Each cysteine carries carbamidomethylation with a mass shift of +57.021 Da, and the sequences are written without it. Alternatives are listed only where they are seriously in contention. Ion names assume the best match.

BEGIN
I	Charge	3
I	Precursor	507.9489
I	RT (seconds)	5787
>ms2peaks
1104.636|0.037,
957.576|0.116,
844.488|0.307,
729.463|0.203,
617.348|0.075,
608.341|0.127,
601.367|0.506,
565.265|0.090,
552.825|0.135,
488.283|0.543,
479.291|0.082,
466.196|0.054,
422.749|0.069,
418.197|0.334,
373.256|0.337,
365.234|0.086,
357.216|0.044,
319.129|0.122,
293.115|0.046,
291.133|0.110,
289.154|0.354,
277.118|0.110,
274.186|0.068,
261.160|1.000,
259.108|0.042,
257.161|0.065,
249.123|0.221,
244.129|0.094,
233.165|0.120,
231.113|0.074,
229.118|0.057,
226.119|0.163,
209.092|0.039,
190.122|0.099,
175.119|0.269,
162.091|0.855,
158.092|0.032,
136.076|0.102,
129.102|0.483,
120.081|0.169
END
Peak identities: 175.12 -> y1 +R, 274.19 -> y2 +V, 373.26 -> y3 +V, 488.28 -> y4 +D, 601.37 -> y5 +L, 729.46 -> y6 +K, 365.23 -> y6²⁺, 844.49 -> y7 +D, 422.75 -> y7²⁺, 957.58 -> y8 +L, 479.29 -> y8²⁺, 1104.64 -> y9 +F, 552.83 -> y9²⁺, 617.35 -> y10²⁺ +E, 289.15 -> b2 +(+26.02)-VY, 418.20 -> b3 +E, 565.27 -> b4 +F, 158.09 -> y1-NH3, 257.16 -> y2-NH3, 608.34 -> y10-H2O²⁺, 261.16 -> a2, 229.12 -> int(LD), 244.13 -> int(DK), 249.12 -> int(EF-CO), 259.11 -> int(EF-H2O), 277.12 -> int(EF), 293.12 -> int(YE), 357.22 -> int(LDK), 120.08 -> immonium F, 136.08 -> immonium Y
Candidates, best first:
* (+26.02)-VYEFLDKLDVVR (85%)
* other (15%)
Theoretical neutral mass: 1520.8239 Da | Error: +0.7 ppm | Explained intensity: 73% | Cleavages seen: 10 of 11 | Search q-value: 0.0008 | Source protein: 26S proteasome non-ATPase regulatory subunit 3 (PSMD3, O43242) | Protein positions: 217-228 | Taxon: Homo sapiens

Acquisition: The material is from Homo sapiens. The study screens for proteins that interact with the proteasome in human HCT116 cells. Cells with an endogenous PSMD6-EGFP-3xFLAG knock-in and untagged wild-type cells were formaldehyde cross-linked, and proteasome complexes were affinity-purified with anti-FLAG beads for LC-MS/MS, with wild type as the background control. Sample conditions: strain: HCT116; material: cells; genotype: PSMD6-EGFP-3xFLAG knock-in (homozygous); treatment: formaldehyde cross-linking 0.2%; extract: anti-FLAG pull-down, FLAG peptide elution. The protein sample was treated with trypsin for digestion. Fragment spectra were generated by HCD and measured on Q Exactive.